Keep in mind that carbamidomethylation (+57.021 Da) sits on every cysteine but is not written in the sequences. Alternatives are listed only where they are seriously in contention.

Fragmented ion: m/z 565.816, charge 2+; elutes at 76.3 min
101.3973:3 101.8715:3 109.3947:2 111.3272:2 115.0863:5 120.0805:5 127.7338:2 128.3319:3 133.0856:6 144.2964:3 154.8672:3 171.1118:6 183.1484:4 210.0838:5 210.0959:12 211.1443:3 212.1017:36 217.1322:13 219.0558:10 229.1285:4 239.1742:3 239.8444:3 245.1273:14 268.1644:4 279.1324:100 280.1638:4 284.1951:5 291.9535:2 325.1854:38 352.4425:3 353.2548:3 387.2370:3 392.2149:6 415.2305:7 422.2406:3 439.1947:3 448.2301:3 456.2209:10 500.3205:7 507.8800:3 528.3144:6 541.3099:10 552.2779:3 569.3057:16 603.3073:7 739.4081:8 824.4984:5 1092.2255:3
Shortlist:
* LGLPFPNLPY 0.99
Molecular formula: C57H83N11O13; Matched intensity: 55%; Observed mass: 1129.617 Da; Residues the ladder does not order: L1-G2, P4-F5, P6-N7, P9-Y10
Fragment annotation: 120.0805 imm F, 171.1118 b2, 268.1644 internal GLP, 279.1324 y2, 284.1951 b3, 325.1854 internal PNL, 392.2149 y3, 415.2305 internal GLPF, 456.2209 internal PFPN, 500.3205 a5, 528.3144 b5, 569.3057 internal PFPNL, 603.3073 y5, 739.4081 b7

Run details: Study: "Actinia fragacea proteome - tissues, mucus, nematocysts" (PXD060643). Sample organism: Actinia fragacea. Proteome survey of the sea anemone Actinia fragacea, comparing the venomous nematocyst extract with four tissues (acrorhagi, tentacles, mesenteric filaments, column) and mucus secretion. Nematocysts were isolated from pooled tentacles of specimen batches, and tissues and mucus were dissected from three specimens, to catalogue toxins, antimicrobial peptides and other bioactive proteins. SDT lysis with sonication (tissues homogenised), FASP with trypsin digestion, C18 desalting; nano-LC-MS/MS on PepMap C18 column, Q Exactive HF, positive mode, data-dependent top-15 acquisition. Sample details: extract: SDT buffer protein extract, trypsin digest. Proteins were cut into peptides with trypsin. Instrument | Q Exactive HF.